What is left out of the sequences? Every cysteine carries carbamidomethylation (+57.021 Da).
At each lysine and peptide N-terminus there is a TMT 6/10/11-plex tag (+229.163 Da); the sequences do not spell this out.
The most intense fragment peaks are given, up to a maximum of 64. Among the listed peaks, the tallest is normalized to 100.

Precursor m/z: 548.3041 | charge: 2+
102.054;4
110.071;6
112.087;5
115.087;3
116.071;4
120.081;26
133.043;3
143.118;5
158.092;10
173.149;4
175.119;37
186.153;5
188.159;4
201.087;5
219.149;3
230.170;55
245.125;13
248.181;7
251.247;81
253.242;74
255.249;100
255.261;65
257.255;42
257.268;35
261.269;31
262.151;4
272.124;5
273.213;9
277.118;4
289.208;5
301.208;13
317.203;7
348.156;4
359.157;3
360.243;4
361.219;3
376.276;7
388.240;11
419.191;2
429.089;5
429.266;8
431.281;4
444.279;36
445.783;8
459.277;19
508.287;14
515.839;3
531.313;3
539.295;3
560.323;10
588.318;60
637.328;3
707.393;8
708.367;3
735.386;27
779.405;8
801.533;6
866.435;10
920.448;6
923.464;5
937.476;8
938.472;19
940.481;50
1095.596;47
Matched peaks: y1 at 175.119; y2 at 262.151; y3 at 361.219; y4 at 508.287; y5 at 637.328; y6 at 708.367; y7 at 779.405; b1 at 317.203; b2 at 388.240; b3 at 459.277; b4 at 588.318; b5 at 735.386; y1-NH3 at 158.092; y2-NH3 at 245.125; a1 at 289.208; a2 at 360.243; a3 at 431.281; a4 at 560.323; a5 at 707.393; precursor-H2O²⁺ at 539.295; precursor at 1095.596; internal AAE at 272.124; internal AEF at 348.156; internal AAEF at 419.191; Imm-E at 102.054; Imm-R-NH3 at 112.087; Imm-F at 120.081; cleaved tag at 230.170
ID: SAAEFVSR (secure)
PTMs: only the fixed ones; Error: +1.2 ppm; Matched intensity: 37%; Neutral mass: 1094.594 Da

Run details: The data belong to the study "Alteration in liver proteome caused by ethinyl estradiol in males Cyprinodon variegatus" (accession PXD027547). Organism: Cyprinodon variegatus. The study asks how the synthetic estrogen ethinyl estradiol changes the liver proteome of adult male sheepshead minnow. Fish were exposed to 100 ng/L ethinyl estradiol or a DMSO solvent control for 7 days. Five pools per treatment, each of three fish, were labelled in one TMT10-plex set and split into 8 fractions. Recorded for this sample: run type: fraction series; material: liver; sex: male; TMT mix: 5 ethinyl estradiol 100 ng/L pools and 5 solvent control (DMSO) pools; time: 7 days exposure. Protease used: trypsin. The mass spectrometer used for acquisition was LTQ Orbitrap Elite.